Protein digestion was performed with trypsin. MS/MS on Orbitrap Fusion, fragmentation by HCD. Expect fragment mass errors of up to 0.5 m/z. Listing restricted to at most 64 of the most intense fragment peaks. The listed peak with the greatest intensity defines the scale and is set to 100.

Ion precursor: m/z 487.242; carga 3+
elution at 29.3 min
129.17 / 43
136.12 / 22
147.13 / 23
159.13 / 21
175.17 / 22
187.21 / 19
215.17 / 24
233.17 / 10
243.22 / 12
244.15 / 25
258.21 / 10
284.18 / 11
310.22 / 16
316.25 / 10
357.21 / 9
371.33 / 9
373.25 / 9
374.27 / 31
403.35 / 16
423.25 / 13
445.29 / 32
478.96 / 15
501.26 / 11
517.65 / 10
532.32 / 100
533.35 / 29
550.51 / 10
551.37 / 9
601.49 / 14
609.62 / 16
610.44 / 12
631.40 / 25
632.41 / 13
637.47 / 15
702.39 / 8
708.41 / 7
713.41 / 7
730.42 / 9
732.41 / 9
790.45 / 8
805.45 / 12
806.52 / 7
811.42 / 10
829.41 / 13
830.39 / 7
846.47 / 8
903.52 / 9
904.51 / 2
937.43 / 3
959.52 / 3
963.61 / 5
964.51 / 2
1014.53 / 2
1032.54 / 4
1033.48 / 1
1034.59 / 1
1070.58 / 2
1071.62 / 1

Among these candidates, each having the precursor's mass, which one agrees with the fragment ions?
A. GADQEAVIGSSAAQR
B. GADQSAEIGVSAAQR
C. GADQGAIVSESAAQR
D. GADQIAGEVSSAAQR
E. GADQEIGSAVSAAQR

Final answer: E, GADQEIGSAVSAAQR. b and y ions matched to peaks: 10 for A, 11 for B, 7 for C, 9 for D and 15 for E.

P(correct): 0.99
Ions assigned: 129.17 -> b2 | 175.17 -> y1 | 244.15 -> b3 | 316.25 -> y6^2 | 357.21 -> y3-NH3 | 374.27 -> y3 | 445.29 -> y4 | 501.26 -> b5 | 532.32 -> y5 | 533.35 -> y5 iso1 | 631.40 -> y6 | 632.41 -> y6 iso1 | 702.39 -> y7 | 811.42 -> b9-H2O | 829.41 -> b9 | 830.39 -> b9 iso1 | 846.47 -> y9 | 959.52 -> y10